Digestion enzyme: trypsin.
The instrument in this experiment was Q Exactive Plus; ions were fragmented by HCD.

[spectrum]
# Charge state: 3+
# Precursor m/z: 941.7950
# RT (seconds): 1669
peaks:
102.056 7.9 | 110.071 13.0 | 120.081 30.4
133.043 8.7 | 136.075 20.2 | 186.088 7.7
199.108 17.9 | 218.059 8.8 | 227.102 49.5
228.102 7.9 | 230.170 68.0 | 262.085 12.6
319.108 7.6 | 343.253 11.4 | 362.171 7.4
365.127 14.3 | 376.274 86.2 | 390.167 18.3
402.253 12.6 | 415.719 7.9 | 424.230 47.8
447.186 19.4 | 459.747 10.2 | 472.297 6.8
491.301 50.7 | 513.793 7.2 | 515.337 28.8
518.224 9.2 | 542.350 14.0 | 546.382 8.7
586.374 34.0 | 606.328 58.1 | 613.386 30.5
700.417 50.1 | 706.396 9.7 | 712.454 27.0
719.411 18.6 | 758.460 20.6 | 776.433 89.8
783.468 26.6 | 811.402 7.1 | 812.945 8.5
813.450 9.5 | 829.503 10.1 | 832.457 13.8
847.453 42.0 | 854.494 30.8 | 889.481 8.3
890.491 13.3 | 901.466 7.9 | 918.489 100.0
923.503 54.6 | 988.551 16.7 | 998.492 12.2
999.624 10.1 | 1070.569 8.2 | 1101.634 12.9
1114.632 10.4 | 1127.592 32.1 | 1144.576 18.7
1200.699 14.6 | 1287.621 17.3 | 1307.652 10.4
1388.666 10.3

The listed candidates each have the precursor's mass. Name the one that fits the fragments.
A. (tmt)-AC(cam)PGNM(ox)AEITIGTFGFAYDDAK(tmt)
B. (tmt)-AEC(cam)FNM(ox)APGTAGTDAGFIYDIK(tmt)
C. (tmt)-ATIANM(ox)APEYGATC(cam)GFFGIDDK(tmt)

It's C: (tmt)-ATIANM(ox)APEYGATC(cam)GFFGIDDK(tmt). b and y ions with a match: 1 for A, 1 for B and 18 for C.

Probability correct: 99%
Peak assignments: {"102.056": "imm E", "120.081": "imm F", "133.043": "imm C(cam)", "136.075": "imm Y", "186.088": "int(AN)", "199.108": "int(PE-CO)", "218.059": "int(C(cam)G)", "227.102": "int(PE)", "230.170": "whole tag", "262.085": "int(NM(ox))", "319.108": "int(TC(cam)G)", "365.127": "int(C(cam)GF)", "376.274": "y1", "390.167": "int(PEY)", "402.253": "b2", "447.186": "int(PEYG)", "491.301": "y2", "515.337": "b3", "518.224": "int(PEYGA)", "586.374": "b4", "606.328": "y3", "700.417": "b5", "719.411": "y4", "776.433": "y5", "847.453": "b6", "854.494": "b7-CH4SO", "890.491": "a7", "901.466": "b7-NH3", "918.489": "b7", "923.503": "y6", "1070.569": "y7", "1127.592": "y8", "1144.576": "b9", "1287.621": "y9", "1307.652": "b10", "1388.666": "y10"}